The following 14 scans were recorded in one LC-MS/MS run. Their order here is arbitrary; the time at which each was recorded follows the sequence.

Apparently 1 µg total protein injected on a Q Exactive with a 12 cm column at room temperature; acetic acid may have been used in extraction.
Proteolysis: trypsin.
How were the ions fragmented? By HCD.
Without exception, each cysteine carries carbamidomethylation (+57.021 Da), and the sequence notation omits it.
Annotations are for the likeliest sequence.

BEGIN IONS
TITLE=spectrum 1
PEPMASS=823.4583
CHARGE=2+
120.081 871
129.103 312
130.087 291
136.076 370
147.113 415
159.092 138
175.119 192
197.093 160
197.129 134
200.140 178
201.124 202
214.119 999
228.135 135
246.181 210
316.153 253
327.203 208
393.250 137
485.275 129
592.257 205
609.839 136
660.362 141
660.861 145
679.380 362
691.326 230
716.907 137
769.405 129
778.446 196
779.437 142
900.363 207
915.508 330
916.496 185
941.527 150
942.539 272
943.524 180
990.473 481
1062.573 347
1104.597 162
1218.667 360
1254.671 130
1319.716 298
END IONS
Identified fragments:
  147.113 y1
  246.181 y2
  393.250 y3
  679.380 y6
  778.446 y7
  915.508 y8
  1062.573 y9
  1218.667 y11
  609.839 y11²⁺
  1319.716 y12
  660.362 y12²⁺
  716.907 y13²⁺
  214.119 b2
  327.203 b3
  485.275 b5
  129.103 y1-H2O
  130.087 y1-NH3
  197.093 b2-NH3
  200.140 internal-NL-CO
  228.135 internal-NL
  120.081 imm(F)
  660.861 y12²⁺ M+1
Peptide candidates: {"VNLTGVFHVSQAFVK": "99%"}
Probable second peptide in the scan: NADHNSFNFSDNIGEIVNDESK, 3+, precursor 822.70. Ions: y5 592.257, y6 691.326, b8 900.363, y9 990.473
Recorded at 58.8 min

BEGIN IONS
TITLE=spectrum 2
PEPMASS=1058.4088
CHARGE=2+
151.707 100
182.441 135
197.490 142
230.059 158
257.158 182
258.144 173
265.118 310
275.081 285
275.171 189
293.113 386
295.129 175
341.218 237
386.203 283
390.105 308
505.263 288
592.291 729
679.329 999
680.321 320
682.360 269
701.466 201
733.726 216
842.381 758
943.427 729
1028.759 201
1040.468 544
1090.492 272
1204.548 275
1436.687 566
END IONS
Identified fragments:
  275.171 y2
  505.263 y4
  592.291 y5
  679.329 y6
  842.381 y7
  943.427 y8
  1090.492 y9
  1204.548 y10
  293.113 b2
  257.158 y2-H2O
  258.144 y2-NH3
  386.203 y3-H2O
  265.118 a2
  275.081 internal-CN
  390.105 internal-CND
Peptide candidates: {"YECNDDDNFTYSSTEQK": "99%"}
Recorded at 29.2 min

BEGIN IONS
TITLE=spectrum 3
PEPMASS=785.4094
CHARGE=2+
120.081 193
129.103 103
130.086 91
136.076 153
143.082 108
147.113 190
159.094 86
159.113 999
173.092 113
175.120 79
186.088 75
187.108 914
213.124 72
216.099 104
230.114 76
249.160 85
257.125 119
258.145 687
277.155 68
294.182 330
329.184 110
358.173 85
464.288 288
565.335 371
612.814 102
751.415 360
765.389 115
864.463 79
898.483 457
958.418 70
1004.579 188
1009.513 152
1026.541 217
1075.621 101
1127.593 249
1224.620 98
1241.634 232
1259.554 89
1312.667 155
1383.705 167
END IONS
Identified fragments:
  147.113 y1
  294.182 y2
  464.288 y4
  565.335 y5
  751.415 y6
  898.483 y7
  1026.541 y8
  1127.593 y9
  1241.634 y10
  1312.667 y11
  1383.705 y12
  187.108 b2
  258.145 b3
  329.184 b4
  129.103 y1-H2O
  130.086 y1-NH3
  277.155 y2-NH3
  1009.513 y8-NH3
  159.113 a2
  143.082 internal-AA
  186.088 internal-AN
  216.099 internal-NT
  230.114 internal-TQ
  257.125 internal-AAN
  358.173 internal-AANT
  120.081 imm(F)
  159.094 imm(W)
Peptide candidates: {"SVAANTQFWTGLFK": "99%"}
Recorded at 70.5 min

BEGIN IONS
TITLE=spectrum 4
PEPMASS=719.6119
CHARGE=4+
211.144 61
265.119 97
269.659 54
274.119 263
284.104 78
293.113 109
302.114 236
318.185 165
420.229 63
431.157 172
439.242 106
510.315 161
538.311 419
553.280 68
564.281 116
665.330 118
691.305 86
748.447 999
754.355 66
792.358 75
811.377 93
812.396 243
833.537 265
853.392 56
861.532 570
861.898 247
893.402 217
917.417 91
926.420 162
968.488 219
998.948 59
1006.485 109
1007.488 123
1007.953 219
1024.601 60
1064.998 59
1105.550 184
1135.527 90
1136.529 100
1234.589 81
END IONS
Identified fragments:
  420.229 y3
  564.281 y5
  665.330 y6
  812.396 y7
  968.488 y9
  1105.550 y10
  553.280 y10²⁺
  1234.589 y11
  754.355 y13²⁺
  811.377 y14²⁺
  861.898 y15²⁺
  926.420 y16²⁺
  1007.953 y17²⁺
  439.242 b4
  538.311 b5
  269.659 b5²⁺
  318.185 b6²⁺
  748.447 b7
  861.532 b8
  1024.601 b9
  853.392 y15-NH3²⁺
  917.417 y16-H2O²⁺
  998.948 y17-H2O²⁺
  510.315 a5
  833.537 a8
  211.144 internal-PL
  265.119 internal-YE-CO
  274.119 internal-SW
  293.113 internal-YE
Peptide candidates: {"RPQGVPLIYETNSWEHGVFTGSCLK": "99%"}
Recorded at 59.4 min

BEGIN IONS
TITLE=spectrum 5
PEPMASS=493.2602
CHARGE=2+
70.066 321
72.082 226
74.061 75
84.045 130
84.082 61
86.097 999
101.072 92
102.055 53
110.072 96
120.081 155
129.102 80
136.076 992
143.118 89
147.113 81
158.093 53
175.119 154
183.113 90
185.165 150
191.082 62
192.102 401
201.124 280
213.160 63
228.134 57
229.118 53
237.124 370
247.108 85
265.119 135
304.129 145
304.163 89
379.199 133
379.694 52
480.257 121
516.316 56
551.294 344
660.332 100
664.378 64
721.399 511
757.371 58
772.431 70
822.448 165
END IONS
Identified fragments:
  175.119 y1
  480.257 y4
  551.294 y5
  664.378 y6
  721.399 y7
  822.448 y8
  265.119 b2
  158.093 y1-NH3
  247.108 b2-H2O
  304.129 b3-H2O
  237.124 a2
  74.061 imm(T)
  86.097 imm(L/I)
  120.081 imm(F)
  136.076 imm(Y)
Peptide candidates: {"YTGIATGFR": "99%"}
Recorded at 31.9 min

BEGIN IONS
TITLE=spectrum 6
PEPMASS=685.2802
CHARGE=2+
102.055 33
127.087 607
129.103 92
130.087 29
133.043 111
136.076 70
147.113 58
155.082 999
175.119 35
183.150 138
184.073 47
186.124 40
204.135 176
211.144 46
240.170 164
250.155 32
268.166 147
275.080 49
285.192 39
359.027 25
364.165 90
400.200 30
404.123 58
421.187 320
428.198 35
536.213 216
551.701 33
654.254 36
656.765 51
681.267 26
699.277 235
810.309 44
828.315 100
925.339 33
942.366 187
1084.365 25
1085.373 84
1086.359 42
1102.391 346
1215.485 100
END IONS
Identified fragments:
  147.113 y1
  204.135 y2
  364.165 y3
  421.187 y4
  536.213 y5
  699.277 y6
  828.315 y7
  942.366 y8
  1102.391 y9
  551.701 y9²⁺
  1215.485 y10
  656.765 y11²⁺
  155.082 b2
  268.166 b3
  428.198 b4
  129.103 y1-H2O
  130.087 y1-NH3
  186.124 y2-H2O
  681.267 y6-H2O
  810.309 y7-H2O
  925.339 y8-NH3
  1085.373 y9-NH3
  250.155 b3-H2O
  654.254 b6-NH3
  127.087 a2
  240.170 a3
  400.200 a4
  183.150 internal-PI-CO
  211.144 internal-PI
  275.080 internal-CN
  404.123 internal-CNE
  102.055 imm(E)
  133.043 imm(C(cam))
  136.076 imm(Y)
Peptide candidates: {"GPICNEYDGCGK": "99%"}
Recorded at 19.9 min

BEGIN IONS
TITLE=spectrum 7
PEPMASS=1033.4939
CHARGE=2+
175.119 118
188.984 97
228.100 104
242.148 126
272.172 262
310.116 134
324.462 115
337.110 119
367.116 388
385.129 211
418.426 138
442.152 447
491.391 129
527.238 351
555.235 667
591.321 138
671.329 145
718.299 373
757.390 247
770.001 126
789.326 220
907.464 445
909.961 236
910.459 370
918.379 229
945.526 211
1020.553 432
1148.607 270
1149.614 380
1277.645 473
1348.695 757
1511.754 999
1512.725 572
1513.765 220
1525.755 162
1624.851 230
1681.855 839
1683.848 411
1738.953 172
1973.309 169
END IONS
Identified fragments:
  175.119 y1
  272.172 y2
  591.321 y5
  907.464 y9
  1020.553 y10
  1148.607 y11
  1277.645 y12
  1348.695 y13
  1511.754 y14
  1681.855 y16
  909.961 y17²⁺
  385.129 b3
  442.152 b4
  555.235 b5
  718.299 b6
  918.379 b8
  367.116 b3-H2O
  527.238 a5
  910.459 y17²⁺ M+1
  1149.614 y11 M+1
Peptide candidates: {"CSHGLYAEQLSGTAFTAPR": "99%"}
Recorded at 43.2 min

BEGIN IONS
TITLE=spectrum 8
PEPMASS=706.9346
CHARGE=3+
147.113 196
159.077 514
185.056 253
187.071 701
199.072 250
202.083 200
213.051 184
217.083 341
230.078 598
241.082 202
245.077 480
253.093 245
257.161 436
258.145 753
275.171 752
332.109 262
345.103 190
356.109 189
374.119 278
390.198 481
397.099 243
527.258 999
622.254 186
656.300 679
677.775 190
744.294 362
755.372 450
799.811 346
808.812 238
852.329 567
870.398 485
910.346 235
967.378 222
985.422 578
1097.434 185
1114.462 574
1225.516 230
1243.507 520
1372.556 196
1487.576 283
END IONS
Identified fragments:
  147.113 y1
  275.171 y2
  390.198 y3
  527.258 y4
  656.300 y5
  755.372 y6
  870.398 y7
  985.422 y8
  1114.462 y9
  1243.507 y10
  622.254 y10²⁺
  1372.556 y11
  1487.576 y12
  744.294 y12²⁺
  808.812 y13²⁺
  852.329 y14²⁺
  187.071 b2
  257.161 y2-H2O
  258.145 y2-NH3
  1097.434 y9-NH3
  677.775 y11-H2O²⁺
  799.811 y13-H2O²⁺
  159.077 a2
  199.072 internal-SE-H2O
  202.083 internal-DN-CO
  217.083 internal-SE
  230.078 internal-DN
  245.077 internal-ED
  253.093 internal-HD
  332.109 internal-DSE
  345.103 internal-DND
  356.109 internal-EDE-H2O
  374.119 internal-EDE
Peptide candidates: {"ADNDSEDEEEDDVEHDQK": "99%"}
Recorded at 15.2 min

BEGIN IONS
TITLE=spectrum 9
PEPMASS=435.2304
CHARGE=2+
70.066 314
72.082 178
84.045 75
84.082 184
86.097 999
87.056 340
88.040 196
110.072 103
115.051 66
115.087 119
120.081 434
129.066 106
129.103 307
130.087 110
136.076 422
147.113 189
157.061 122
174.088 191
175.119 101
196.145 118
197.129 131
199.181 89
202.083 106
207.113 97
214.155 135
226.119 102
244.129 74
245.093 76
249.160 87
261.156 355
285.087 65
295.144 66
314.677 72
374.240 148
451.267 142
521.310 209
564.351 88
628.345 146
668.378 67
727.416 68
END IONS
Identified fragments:
  147.113 y1
  261.156 y2
  374.240 y3
  521.310 y4
  668.378 y5
  202.083 b2
  129.103 y1-H2O
  130.087 y1-NH3
  244.129 y2-NH3
  87.056 a1
  174.088 a2
  295.144 internal-FF
  84.082 imm(K-NH3)
  86.097 imm(L/I)
  120.081 imm(F)
Peptide candidates: {"NSFFINK": "99%"}
Recorded at 31.6 min

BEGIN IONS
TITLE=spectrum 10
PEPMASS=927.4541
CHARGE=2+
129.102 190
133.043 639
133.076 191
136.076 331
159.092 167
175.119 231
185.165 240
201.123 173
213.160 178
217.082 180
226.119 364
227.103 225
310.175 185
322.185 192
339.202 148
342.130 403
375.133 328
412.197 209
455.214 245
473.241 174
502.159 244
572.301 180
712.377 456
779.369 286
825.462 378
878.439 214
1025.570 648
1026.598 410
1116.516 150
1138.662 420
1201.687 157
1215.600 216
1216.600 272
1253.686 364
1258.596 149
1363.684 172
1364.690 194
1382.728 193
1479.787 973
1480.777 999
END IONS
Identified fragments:
  175.119 y1
  322.185 y2
  712.377 y5
  825.462 y6
  1025.570 y8
  1138.662 y9
  1253.686 y10
  1382.728 y11
  1479.787 y12
  375.133 b3
  342.130 internal-PED
  455.214 internal-PEDL
  502.159 internal-DCPE
  133.043 imm(C(cam))
  136.076 imm(Y)
Peptide candidates: {"VDCPEDLVTIYNIFR": "90%"}
Recorded at 82.3 min

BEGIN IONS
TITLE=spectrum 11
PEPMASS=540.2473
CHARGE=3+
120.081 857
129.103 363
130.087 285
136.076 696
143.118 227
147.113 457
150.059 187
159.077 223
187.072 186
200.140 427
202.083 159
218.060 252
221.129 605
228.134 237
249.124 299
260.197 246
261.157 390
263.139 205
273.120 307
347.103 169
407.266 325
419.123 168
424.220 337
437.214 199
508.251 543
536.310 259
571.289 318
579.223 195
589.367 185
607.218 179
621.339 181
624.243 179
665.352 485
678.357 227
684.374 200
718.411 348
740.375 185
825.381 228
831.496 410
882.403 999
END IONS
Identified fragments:
  147.113 y1
  260.197 y2
  407.266 y3
  536.310 y4
  665.352 y5
  825.381 y6
  882.403 y7
  159.077 b2
  273.120 b3
  624.243 b6
  129.103 y1-H2O
  130.087 y1-NH3
  607.218 b6-NH3
  202.083 internal-SN
  218.060 internal-GC
  228.134 internal-GIG
  347.103 internal-GCE
  419.123 internal-CEE
  120.081 imm(F)
  136.076 imm(Y)
Peptide candidates: {"ASNMYGIGCEEFLK": "99%"}
Recorded at 52.3 min

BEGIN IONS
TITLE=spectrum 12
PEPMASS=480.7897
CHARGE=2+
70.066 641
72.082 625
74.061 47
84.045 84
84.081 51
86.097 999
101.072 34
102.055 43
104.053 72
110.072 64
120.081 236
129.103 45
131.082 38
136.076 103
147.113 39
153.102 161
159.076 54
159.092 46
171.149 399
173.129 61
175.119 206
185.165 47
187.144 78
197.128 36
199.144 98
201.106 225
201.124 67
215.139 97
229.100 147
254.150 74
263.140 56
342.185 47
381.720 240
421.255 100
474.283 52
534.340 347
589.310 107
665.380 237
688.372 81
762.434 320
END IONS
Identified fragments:
  175.119 y1
  421.255 y3
  534.340 y4
  665.380 y5
  762.434 y6
  381.720 y6²⁺
  199.144 b2
  171.149 a2
  197.128 internal-VP
  201.106 internal-PM-CO
  229.100 internal-PM
  342.185 internal-PML
  70.066 imm(P)
  72.082 imm(V)
  86.097 imm(L/I)
  104.053 imm(M)
  120.081 imm(F)
Peptide candidates: {"VVPMLFVR": "99%"}
Recorded at 53.0 min

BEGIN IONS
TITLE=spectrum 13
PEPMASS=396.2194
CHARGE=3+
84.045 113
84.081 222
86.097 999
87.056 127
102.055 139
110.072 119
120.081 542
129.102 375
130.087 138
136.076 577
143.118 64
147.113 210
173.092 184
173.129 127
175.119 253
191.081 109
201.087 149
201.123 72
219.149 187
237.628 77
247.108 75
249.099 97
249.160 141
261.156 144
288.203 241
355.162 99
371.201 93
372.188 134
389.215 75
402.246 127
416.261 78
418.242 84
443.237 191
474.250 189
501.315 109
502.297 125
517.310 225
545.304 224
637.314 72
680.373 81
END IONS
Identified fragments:
  147.113 y1
  261.156 y2
  389.215 y3
  502.297 y4
  201.087 b2
  129.102 y1-H2O
  130.087 y1-NH3
  372.188 y3-NH3
  355.162 b4-H2O
  173.092 a2
  84.045 imm(E-H2O)
  84.081 imm(K-NH3)
  86.097 imm(L/I)
  87.056 imm(N)
  102.055 imm(E)
Peptide candidates: {"AEATVNVIQNK": "99%"}
Recorded at 20.6 min

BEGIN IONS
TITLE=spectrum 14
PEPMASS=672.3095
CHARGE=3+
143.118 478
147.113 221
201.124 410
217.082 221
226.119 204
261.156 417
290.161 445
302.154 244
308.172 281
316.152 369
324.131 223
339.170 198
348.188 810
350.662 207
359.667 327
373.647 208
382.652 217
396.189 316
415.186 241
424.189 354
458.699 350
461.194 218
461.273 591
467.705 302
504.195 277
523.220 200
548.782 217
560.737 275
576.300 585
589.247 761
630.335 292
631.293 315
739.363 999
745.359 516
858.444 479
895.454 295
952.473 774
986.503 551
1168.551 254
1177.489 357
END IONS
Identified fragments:
  147.113 y1
  261.156 y2
  348.188 y3
  461.273 y4
  576.300 y5
  739.363 y6
  895.454 y8
  952.473 y9
  1168.551 y11
  308.172 b3
  631.293 b6
  316.152 b6²⁺
  359.667 b7²⁺
  424.189 b8²⁺
  467.705 b9²⁺
  560.737 b11²⁺
  1177.489 b12
  589.247 b12²⁺
  290.161 b3-H2O
  350.662 b7-H2O²⁺
  415.186 b8-H2O²⁺
  458.699 b9-H2O²⁺
  523.220 b10-H2O²⁺
  143.118 a2
  201.124 internal-IS
  217.082 internal-SE
  324.131 internal-HGE
Peptide candidates: {"GIHGEHSESEGGVYDISNK": "99%"}
Recorded at 19.6 min